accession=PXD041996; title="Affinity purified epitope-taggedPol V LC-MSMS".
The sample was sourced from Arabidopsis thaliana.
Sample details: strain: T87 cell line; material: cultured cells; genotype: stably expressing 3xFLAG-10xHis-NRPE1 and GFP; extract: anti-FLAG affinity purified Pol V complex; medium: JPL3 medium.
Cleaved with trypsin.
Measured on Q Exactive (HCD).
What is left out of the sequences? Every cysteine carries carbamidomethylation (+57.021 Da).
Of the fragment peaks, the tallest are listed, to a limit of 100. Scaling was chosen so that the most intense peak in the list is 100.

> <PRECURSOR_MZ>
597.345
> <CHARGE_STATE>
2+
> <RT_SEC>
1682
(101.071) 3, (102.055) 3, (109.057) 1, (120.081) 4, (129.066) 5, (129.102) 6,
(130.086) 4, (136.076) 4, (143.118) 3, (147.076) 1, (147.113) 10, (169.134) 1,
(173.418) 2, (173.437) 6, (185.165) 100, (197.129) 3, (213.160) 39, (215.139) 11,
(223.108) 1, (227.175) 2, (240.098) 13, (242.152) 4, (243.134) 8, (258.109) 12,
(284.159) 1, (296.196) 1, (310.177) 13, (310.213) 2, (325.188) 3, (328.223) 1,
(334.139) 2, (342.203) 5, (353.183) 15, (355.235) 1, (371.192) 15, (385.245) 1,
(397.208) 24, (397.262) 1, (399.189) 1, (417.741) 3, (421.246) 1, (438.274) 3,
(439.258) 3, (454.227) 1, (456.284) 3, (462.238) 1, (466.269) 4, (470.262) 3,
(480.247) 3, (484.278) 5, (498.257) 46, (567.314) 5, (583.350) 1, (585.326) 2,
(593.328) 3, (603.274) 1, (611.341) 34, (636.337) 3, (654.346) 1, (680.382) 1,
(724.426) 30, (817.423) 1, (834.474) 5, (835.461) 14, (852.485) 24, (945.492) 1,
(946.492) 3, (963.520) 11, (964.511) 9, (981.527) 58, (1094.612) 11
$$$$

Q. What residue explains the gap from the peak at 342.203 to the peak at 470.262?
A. A difference of 128.059 is observed; it matches glutamine (Q), residue mass 128.059.

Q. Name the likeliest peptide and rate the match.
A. VLEQLLTSYK (almost certain, 99%)

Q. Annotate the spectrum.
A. 101.07 imm. Q, 102.06 imm. E, 129.10 y1-H2O, 130.09 y1-NH3, 136.08 imm. Y, 147.11 y1, 185.17 a2, 197.13 int(LT-H2O), 213.16 b2, 215.14 int(LT), 227.18 int(LL), 240.10 int(EQ-H2O), 242.15 int(QL), 243.13 int(LE), 258.11 int(EQ), 310.18 y2, 310.21 int(LLT-H2O), 328.22 int(LLT), 342.20 b3, 353.18 int(LEQ-H2O), 355.24 int(QLL), 371.19 int(LEQ), 397.21 y3, 417.74 y7-H2O 2+, 456.28 int(QLLT), 470.26 b4, 480.25 y4-H2O, 484.28 int(LEQL), 498.26 y4, 583.35 b5, 593.33 y5-H2O, 611.34 y5, 724.43 y6, 834.47 y7-H2O, 835.46 y7-NH3, 852.49 y7, 963.52 y8-H2O, 981.53 y8, 1094.61 y9

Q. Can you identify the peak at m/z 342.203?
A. The peak at m/z 342.203 is b3: the first 3 residues (VLE), charge 1+.

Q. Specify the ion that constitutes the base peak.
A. m/z 185.165 is a2: the first 2 residues (VL), charge 1+, minus CO.

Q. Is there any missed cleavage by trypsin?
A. There are none.